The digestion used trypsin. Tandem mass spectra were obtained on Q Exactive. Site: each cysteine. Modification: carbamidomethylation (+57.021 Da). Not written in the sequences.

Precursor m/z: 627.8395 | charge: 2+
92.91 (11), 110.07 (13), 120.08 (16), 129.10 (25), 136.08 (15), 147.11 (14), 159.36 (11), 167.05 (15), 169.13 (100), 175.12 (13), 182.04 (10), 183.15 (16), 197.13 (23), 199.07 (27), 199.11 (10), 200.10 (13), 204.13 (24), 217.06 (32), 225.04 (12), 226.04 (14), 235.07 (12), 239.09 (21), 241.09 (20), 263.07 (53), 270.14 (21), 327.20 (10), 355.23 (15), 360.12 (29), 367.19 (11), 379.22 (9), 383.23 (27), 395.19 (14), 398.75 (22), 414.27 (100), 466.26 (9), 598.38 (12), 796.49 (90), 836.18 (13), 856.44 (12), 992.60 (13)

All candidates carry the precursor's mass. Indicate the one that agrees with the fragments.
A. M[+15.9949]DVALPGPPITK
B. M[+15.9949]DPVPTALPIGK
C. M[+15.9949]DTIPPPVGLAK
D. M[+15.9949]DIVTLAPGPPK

M[+15.9949]DPVPTALPIGK, choice B. Matching b and y ions: 3 for A, 8 for B, 3 for C and 3 for D.

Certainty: near certain
Marked peaks:
147.11 → y1
204.13 → y2
414.27 → y4
796.49 → y8
398.75 → y8++
992.60 → y10
263.07 → b2
360.12 → b3
129.10 → y1-H2O
199.07 → b2-CH4SO
395.19 → b4-CH4SO
235.07 → a2
270.14 → internal-PTA
383.23 → internal-PTAL